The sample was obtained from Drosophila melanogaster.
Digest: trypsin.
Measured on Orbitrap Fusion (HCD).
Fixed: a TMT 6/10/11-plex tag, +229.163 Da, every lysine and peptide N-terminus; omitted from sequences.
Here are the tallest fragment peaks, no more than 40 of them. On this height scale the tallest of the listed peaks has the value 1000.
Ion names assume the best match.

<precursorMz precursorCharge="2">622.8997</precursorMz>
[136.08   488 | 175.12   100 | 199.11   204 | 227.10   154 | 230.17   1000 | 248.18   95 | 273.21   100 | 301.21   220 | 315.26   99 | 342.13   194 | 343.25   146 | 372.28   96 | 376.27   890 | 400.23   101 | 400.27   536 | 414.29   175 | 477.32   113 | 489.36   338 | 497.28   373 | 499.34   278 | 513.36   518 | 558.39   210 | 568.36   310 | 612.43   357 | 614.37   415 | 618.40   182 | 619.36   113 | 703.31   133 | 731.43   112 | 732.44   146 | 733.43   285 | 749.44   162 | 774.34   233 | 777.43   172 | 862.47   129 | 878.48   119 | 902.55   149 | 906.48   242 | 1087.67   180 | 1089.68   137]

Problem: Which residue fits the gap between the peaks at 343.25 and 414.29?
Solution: The residue matching the gap of 71.04 is alanine (A), residue mass 71.04.

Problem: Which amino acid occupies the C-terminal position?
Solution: Lysine, symbol K.

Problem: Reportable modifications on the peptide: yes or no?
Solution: No, none.

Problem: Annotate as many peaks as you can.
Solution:
230.17  whole tag
315.26  a1
343.25  b1
376.27  y1
414.29  b2
513.36  b3
619.36  y3
732.44  y4
902.55  y6

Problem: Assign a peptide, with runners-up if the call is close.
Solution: LAVLNEK (98%)

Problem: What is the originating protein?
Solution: FI14118p (HSPC300, Q8MLQ0), residues 48 to 54.

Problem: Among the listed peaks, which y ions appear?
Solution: y1, y3, y4 and y6.